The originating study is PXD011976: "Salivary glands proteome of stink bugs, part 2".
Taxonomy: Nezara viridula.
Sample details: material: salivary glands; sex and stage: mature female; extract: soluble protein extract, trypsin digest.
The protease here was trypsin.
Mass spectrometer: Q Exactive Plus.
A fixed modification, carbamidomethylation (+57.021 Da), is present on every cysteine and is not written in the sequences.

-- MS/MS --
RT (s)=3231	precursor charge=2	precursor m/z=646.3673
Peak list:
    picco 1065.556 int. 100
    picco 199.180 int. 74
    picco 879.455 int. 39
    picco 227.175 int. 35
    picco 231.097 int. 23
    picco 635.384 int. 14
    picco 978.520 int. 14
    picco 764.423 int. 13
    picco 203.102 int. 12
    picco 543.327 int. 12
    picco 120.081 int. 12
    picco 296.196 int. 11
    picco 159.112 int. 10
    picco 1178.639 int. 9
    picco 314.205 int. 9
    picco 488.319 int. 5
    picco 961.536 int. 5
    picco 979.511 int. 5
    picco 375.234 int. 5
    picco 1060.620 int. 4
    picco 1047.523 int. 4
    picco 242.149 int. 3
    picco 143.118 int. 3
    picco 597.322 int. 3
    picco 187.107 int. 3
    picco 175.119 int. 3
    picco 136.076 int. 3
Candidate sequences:
1. ILSVDEFLSLR - 99%
PTMs: none
Monoisotopic mass: 1290.7184 Da
Precursor error: +1.3 ppm
Share of listed intensity explained: 82%
Cleavages seen: 9 of 10
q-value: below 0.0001
Neutral mass: 1290.720 Da
Order not shown by the fragments: S9-L10
Marked peaks:
120.081,imm F
159.112,SV-CO internal
175.119,y1
187.107,SV internal
199.180,a2
227.175,b2
296.196,b3-H2O
314.205,b3
375.234,y3
488.319,y4
635.384,y5
764.423,y6
879.455,y7
978.520,y8
1065.556,y9
1178.639,y10